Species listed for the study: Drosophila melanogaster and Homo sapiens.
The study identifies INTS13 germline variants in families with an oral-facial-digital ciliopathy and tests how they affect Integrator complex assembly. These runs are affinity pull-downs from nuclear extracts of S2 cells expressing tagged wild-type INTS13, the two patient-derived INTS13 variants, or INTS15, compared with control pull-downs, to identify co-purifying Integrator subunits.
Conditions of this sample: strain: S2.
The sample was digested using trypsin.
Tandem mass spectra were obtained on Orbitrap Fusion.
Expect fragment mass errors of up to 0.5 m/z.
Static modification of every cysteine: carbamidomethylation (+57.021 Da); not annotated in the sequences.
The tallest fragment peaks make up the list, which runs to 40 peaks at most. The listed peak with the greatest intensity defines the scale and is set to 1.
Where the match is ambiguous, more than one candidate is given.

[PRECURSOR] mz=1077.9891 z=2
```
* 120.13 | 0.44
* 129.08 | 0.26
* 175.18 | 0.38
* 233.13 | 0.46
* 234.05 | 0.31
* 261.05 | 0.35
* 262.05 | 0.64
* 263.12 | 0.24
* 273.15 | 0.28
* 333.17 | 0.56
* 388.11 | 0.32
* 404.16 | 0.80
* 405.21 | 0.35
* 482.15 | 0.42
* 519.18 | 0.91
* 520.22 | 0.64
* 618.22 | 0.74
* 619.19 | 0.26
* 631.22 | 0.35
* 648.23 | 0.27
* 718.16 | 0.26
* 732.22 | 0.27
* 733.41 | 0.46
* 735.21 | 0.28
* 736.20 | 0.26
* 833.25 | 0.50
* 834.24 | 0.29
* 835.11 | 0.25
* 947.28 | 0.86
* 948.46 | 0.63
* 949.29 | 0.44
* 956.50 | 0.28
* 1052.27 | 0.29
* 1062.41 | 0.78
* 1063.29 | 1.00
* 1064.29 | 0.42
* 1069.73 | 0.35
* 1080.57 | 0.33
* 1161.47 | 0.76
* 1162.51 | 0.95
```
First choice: FLDSGQSCVVDNTNVDAASR (firm, 99%)
Mods: only the fixed ones; Formula: C87H139N27O35S; Theoretical neutral mass: 2153.9648 Da; Mass error: -0.5 ppm; Protein match: RE13646p (PNKP, Q8MZ20); Organism: Drosophila melanogaster; Order not shown by the fragments: F1-L2, D3-Q6, C8-V9
Peak identities:
y1 175.18
a2 233.13
b2 261.05
y2 262.05
y3 333.17
y4 404.16
y5 519.18
y6 618.22
y6 13C 619.19
b6-NH3 or y12++ 631.22
b6 648.23
b7-NH3 718.16
y7 732.22
b7 735.21
y8 833.25
y8 13C 834.24
y9 947.28
y9 13C 948.46
y10 1062.41
y11 1161.47